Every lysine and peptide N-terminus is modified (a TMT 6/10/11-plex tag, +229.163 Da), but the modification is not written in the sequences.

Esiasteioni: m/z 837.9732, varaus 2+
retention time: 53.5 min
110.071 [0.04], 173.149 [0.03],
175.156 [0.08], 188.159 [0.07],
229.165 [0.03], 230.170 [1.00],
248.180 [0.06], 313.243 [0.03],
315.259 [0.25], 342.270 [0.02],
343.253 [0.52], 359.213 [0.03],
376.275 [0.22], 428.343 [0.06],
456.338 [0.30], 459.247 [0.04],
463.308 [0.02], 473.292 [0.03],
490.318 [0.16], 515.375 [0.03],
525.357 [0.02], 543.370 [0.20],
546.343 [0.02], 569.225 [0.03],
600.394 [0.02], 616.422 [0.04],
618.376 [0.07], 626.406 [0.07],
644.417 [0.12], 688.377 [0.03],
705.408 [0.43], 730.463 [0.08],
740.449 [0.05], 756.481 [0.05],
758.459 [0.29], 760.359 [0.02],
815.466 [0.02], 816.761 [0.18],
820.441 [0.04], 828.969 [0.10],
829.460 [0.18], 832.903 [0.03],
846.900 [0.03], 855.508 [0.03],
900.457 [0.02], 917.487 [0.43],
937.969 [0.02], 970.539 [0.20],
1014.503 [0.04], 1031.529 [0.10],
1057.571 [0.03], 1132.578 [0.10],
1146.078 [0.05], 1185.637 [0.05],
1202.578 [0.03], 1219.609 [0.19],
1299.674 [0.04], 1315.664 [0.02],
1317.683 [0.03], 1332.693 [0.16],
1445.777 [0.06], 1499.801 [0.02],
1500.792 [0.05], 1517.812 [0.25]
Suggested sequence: LLSTNPDSQNK
Est. probability: 0.99
Modified residues: only the fixed ones; Formula: C66[13C]8H125N17[15N]2O24; Calculated monoisotopic mass: 1673.9354 Da; Matched intensity: 81%; Cleavages seen: 10 of 10; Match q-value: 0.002; From protein: Plasma membrane protein 1, putative (PF3D7_0908000, C0H524); Residues: 133-143; Species: Plasmodium falciparum; Measured neutral mass: 1673.932 Da; Stretches of unproven order: none
What each peak is: 230.170 (whole tag) | 315.259 (a1) | 343.253 (b1) | 376.275 (y1) | 428.343 (a2) | 456.338 (b2) | 459.247 (y6^2) | 473.292 (y2-17) | 490.318 (y2) | 515.375 (a3) | 525.357 (b3-18) | 543.370 (b3) | 616.422 (a4) | 618.376 (y3) | 626.406 (b4-18) | 644.417 (b4) | 688.377 (y4-17) | 705.408 (y4) | 730.463 (a5) | 740.449 (b5-18) | 758.459 (b5) | 820.441 (y5) | 828.969 (precursor-18^2) | 829.460 (precursor-17^2) | 855.508 (b6) | 900.457 (y6-17) | 917.487 (y6) | 970.539 (b7) | 1014.503 (y7-17) | 1031.529 (y7) | 1057.571 (b8) | 1132.578 (y8) | 1185.637 (b9) | 1202.578 (y9-17) | 1219.609 (y9) | 1299.674 (b10) | 1315.664 (y10-17) | 1332.693 (y10)

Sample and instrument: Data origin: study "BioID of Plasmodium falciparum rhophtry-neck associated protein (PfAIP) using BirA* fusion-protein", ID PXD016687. Species: Plasmodium falciparum. Sample conditions: material: schizont-infected erythrocytes; genotype: PfAIP-2xFKBP-GFP with mCherry-FRB-BirA* ligase; extract: streptavidin enrichment of biotinylated proteins; method: TMT labelling, nanoLC-MS/MS Q Exactive Plus, positive DDA; mixed samples: rapalog-treated and untreated. Cleavage enzyme: trypsin.